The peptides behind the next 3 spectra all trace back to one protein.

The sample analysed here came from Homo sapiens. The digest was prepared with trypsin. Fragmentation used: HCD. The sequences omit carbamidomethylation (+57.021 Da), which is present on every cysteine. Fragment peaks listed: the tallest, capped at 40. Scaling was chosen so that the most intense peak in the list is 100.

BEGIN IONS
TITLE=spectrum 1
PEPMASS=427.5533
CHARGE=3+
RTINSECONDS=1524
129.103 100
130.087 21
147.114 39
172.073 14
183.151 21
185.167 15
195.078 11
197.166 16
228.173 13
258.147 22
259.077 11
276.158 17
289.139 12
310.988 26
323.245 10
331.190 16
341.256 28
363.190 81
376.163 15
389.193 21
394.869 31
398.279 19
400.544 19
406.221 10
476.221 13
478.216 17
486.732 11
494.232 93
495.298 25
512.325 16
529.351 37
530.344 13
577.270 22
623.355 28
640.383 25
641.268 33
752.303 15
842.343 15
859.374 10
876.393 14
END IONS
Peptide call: KVLGNQM[Oxidation]MSEK
Assignment confidence: 99%
Annotation: 129.103: y_1-18 | 130.087: y_1-17 | 147.114: y_1 | 172.073: internal GN | 228.173: b_2 | 258.147: y_2-18 | 276.158: y_2 | 323.245: b_3-18 | 341.256: b_3 | 363.190: y_3 | 376.163: y_6-18^2+ | 398.279: b_4 | 406.221: p-64^3+ | 476.221: y_4-18 | 494.232: y_4 | 495.298: b_5-17 | 512.325: b_5 | 577.270: y_5-64 | 623.355: b_6-17 | 640.383: b_6 | 641.268: y_5 | 752.303: y_6-17 | 876.393: y_8-64

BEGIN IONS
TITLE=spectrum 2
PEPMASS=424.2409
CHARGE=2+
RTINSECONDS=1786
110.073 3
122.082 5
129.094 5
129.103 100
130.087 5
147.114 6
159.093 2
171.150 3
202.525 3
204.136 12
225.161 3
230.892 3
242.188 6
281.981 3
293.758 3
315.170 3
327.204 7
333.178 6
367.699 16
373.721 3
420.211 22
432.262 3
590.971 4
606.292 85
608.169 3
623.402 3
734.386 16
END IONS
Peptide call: LKWSEGK
Assignment confidence: 99%
Annotation: 129.103: y_1-18 | 130.087: y_1-17 | 147.114: y_1 | 159.093: Imm-W | 204.136: y_2 | 225.161: b_2-17 | 242.188: b_2 | 315.170: y_3-18 | 333.178: y_3 | 367.699: y_6^2+ | 420.211: y_4 | 606.292: y_5 | 734.386: y_6

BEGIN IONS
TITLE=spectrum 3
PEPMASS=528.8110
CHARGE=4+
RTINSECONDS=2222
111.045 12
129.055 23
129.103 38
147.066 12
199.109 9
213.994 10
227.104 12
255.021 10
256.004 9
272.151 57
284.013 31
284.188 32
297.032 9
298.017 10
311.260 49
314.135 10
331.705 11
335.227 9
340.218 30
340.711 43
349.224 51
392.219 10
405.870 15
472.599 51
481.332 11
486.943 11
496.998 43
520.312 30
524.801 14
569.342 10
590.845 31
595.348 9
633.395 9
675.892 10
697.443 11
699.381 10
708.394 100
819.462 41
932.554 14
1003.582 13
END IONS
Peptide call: KKKNPTPESVAIGELKGTSK
Assignment confidence: 99%
Annotation: 129.103: b_2^2+ | 199.109: internal PT | 227.104: internal PE | 314.135: internal PES | 340.218: b_6-18^2+ | 340.711: b_6-17^2+ | 349.224: b_6^2+ | 392.219: y_4 | 472.599: y_14^3+ | 481.332: b_4-18 | 520.312: y_5 | 590.845: b_11^2+ | 595.348: y_12^2+ | 633.395: y_6 | 675.892: b_13^2+ | 697.443: b_6 | 699.381: y_14-18^2+ | 708.394: y_14^2+ | 819.462: y_8 | 932.554: y_9 | 1003.582: y_10

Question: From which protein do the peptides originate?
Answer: Rho GTPase-activating protein 19 (ARHGAP19, Q14CB8).

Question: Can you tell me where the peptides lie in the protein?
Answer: KVLGNQMMSEK (430-440), KKKNPTPESVAIGELKGTSK (441-460), LKWSEGK (480-486).

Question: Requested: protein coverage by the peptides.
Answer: Residues covered: 38; residues in the protein: 494; coverage: 8%.